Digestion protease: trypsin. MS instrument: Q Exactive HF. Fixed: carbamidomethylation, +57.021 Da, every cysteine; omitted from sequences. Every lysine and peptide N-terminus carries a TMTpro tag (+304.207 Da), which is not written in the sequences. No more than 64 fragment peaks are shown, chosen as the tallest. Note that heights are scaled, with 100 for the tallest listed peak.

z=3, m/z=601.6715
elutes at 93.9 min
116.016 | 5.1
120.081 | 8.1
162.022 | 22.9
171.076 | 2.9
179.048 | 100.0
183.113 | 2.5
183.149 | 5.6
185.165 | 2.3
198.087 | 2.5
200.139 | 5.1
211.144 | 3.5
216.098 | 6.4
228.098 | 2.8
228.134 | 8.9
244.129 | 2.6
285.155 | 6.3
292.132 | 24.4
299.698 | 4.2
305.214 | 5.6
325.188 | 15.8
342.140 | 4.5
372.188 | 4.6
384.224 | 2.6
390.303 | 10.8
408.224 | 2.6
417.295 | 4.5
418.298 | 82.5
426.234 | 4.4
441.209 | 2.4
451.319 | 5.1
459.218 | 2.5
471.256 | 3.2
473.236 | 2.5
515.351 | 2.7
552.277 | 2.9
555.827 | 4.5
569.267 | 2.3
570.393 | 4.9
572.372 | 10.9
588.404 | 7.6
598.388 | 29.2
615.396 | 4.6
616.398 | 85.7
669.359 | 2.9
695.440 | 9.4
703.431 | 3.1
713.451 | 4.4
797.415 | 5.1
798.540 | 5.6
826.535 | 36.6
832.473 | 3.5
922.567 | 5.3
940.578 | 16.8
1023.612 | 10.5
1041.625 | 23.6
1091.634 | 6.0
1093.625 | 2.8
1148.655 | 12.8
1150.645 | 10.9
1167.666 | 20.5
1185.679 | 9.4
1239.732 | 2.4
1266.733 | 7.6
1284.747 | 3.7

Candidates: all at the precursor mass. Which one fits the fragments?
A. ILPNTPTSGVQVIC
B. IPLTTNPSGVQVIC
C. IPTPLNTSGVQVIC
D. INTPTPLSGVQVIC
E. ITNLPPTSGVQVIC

The answer is C. How many b and y ions does each candidate match? 7 for A, 7 for B, 11 for C, 6 for D and 7 for E.

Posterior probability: 0.99
Ions assigned:
179.048 → y1+ +C
292.132 → y2+ +I
418.298 → b1+ +I
515.351 → b2+ +P
616.398 → b3+ +T
713.451 → b4+ +P
826.535 → b5+ +L
940.578 → b6+ +N
1041.625 → b7+ +T
1185.679 → b9+ +SG
1284.747 → b10+ +V
598.388 → b3-H2O+
695.440 → b4-H2O+
922.567 → b6-H2O+
1023.612 → b7-H2O+
1167.666 → b9-H2O+
1266.733 → b10-H2O+
390.303 → a1+
588.404 → a3+
798.540 → a5+
183.149 → internal PL-CO
198.087 → internal NT-H2O
200.139 → internal LN-CO
211.144 → internal PL
216.098 → internal NT
228.134 → internal LN
244.129 → internal SGV
285.155 → internal GVQ
325.188 → internal PLN
372.188 → internal SGVQ
384.224 → internal GVQV
426.234 → internal TPLN
305.214 → intact tag